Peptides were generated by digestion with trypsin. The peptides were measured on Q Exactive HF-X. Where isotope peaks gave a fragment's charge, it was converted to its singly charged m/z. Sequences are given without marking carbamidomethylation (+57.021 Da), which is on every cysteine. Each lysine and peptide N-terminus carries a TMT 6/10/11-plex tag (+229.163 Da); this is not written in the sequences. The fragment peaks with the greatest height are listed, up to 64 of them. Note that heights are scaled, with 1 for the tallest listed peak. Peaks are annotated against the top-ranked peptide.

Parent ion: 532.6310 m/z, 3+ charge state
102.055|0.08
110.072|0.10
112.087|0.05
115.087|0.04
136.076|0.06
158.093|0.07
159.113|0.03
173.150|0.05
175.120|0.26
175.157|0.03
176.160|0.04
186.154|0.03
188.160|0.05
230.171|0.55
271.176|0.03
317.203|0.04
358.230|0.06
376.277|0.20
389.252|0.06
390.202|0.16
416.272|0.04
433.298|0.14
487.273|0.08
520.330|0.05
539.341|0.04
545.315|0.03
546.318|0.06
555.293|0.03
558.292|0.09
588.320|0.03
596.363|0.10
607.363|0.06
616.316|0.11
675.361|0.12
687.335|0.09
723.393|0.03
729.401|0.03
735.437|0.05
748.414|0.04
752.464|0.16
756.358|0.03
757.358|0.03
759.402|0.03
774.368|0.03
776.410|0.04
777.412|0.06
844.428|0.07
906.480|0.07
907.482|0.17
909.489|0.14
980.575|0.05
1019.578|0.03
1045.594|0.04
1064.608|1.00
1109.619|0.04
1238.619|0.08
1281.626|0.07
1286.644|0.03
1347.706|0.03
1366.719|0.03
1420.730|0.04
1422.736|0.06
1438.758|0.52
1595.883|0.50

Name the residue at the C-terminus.
Residue: lysine (K).

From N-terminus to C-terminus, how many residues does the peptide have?
Residues: 9.

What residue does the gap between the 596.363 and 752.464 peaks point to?
Gap of 156.101 observed, consistent with residue mass 156.101 for arginine (R).

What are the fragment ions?
230.171  cleaved tag
1595.883  parent
376.277  y1
752.464  y4
616.316  b3
596.363  y3
102.055  E immonium
487.273  b2
844.428  b5
136.076  Y immonium
358.230  b1
980.575  y6
735.437  y4-NH3
112.087  R-NH3 immonium
1109.619  y7
539.341  y2
729.401  b4
588.320  a3

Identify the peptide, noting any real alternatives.
- QEELDRGYK: 0.99

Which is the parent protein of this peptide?
Structural maintenance of chromosomes protein 3 (SMC3, Q9UQE7), residues 1004 to 1012.

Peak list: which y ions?
y1, y2, y3, y4, y6 and y7.